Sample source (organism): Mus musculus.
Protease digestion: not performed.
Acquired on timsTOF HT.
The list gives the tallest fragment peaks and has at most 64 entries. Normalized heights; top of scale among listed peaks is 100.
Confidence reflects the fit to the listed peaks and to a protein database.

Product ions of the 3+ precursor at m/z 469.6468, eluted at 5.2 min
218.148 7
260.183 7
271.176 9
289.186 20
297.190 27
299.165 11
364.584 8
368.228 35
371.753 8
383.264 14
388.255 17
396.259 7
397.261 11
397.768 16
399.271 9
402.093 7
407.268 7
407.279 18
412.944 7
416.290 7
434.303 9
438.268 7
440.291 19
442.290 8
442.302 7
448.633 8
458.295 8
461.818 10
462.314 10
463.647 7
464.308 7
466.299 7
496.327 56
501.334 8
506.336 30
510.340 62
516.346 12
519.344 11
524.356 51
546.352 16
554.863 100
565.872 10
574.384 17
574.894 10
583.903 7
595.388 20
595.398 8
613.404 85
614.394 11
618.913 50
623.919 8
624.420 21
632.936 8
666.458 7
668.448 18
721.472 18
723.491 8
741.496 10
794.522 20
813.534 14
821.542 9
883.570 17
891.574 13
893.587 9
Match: AVKPKAAKPKVAKA [secure]
PTMs: none | Elemental formula: C65H119N19O15 | Calculated monoisotopic mass: 1405.9133 Da | Precursor error: +3.7 ppm | Explained intensity: 62% | Backbone bonds with an ion: 12 of 13 | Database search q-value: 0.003 | Protein match: Histone H1.2 (H1-2, P15864) | Measured neutral mass: 1405.919 Da | Order taken from the database: K13-A14
Peak identities:
* 554.863 = y11++
* 613.404 = y6
* 510.340 = b10++
* 524.356 = b5
* 618.913 = y12++
* 368.228 = int PKAA
* 506.336 = y10++
* 297.190 = int PKA
* 289.186 = y3
* 595.388 = b6
* 794.522 = b8
* 668.448 = y13++
* 883.570 = y9
* 388.255 = y4
* 546.352 = y11-NH3++
* 397.768 = b8++
* 891.574 = b9
* 516.346 = y5
* 741.496 = y7
* 399.271 = int KAAK
* 271.176 = y3-H2O
* 442.290 = y9++
* 501.334 = b10-H2O++
* 396.259 = b4
* 412.944 = y12+++
* 218.148 = y2
* 463.647 = precursor-H2O+++